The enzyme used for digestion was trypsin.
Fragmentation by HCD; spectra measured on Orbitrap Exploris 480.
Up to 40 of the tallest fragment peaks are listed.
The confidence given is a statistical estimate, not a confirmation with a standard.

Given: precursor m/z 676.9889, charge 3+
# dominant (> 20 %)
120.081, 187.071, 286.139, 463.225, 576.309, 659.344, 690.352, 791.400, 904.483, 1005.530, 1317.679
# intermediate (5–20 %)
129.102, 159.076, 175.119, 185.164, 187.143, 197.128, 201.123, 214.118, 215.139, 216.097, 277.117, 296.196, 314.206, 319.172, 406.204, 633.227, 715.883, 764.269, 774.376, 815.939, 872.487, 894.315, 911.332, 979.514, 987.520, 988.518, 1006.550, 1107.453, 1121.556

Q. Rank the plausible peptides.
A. {"VNGSC[Carbamidomethyl]DMFLTLTNLGSGSR": "99%"}

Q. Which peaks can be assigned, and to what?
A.
  120.081 imm(F)
  175.119 y1
  187.143 internal LT-CO
  197.128 internal LT-H2O
  214.118 b2
  215.139 internal LT
  216.097 internal TN
  319.172 y3
  406.204 y4
  463.225 y5
  576.309 y6
  633.227 b6
  690.352 y7
  764.269 b7
  774.376 y8-NH3
  791.400 y8
  894.315 b8-NH3
  904.483 y9
  911.332 b8
  987.520 y10-H2O
  1005.530 y10
  1107.453 b10-H2O

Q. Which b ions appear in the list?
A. b2, b6, b7 and b8.

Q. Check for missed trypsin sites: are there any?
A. Missed cleavages: none.